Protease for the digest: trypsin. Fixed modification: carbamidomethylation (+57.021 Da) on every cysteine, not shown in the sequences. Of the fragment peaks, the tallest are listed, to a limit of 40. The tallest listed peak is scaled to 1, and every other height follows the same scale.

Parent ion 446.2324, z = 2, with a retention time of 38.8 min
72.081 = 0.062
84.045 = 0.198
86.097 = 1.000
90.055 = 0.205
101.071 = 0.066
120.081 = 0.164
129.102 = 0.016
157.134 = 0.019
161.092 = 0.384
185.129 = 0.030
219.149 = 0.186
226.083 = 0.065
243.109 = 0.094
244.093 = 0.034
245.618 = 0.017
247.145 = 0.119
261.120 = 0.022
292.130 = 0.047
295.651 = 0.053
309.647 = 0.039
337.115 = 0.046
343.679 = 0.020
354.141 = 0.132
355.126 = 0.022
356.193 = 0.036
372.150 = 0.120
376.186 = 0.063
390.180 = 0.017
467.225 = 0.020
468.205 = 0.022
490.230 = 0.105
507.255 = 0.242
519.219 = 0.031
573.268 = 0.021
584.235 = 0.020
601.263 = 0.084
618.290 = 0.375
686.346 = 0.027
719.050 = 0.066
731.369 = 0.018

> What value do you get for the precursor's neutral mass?
Computed: 890.450 Da. Method: (m/z − 1.00728) × 2.

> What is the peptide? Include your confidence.
FVENQLAA
Estimated probability: 99%
Also possible: none in contention

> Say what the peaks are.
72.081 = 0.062 immonium V
84.045 = 0.198 immonium E-H2O
86.097 = 1.000 immonium L/I
90.055 = 0.205 y1
101.071 = 0.066 immonium Q
120.081 = 0.164 immonium F
129.102 = 0.016 unassigned
157.134 = 0.019 internal LA-CO
161.092 = 0.384 y2
185.129 = 0.030 internal LA
219.149 = 0.186 a2
226.083 = 0.065 internal EN-H2O
243.109 = 0.094 internal NQ
244.093 = 0.034 internal EN
245.618 = 0.017 unassigned
247.145 = 0.119 b2
261.120 = 0.022 unassigned
292.130 = 0.047 unassigned
295.651 = 0.053 unassigned
309.647 = 0.039 unassigned
337.115 = 0.046 unassigned
343.679 = 0.020 unassigned
354.141 = 0.132 internal ENQ-H2O
355.126 = 0.022 unassigned
356.193 = 0.036 internal NQL
372.150 = 0.120 internal ENQ
376.186 = 0.063 b3
390.180 = 0.017 unassigned
467.225 = 0.020 unassigned
468.205 = 0.022 unassigned
490.230 = 0.105 b4
507.255 = 0.242 unassigned
519.219 = 0.031 unassigned
573.268 = 0.021 unassigned
584.235 = 0.020 unassigned
601.263 = 0.084 b5-NH3
618.290 = 0.375 b5
686.346 = 0.027 unassigned
719.050 = 0.066 unassigned
731.369 = 0.018 b6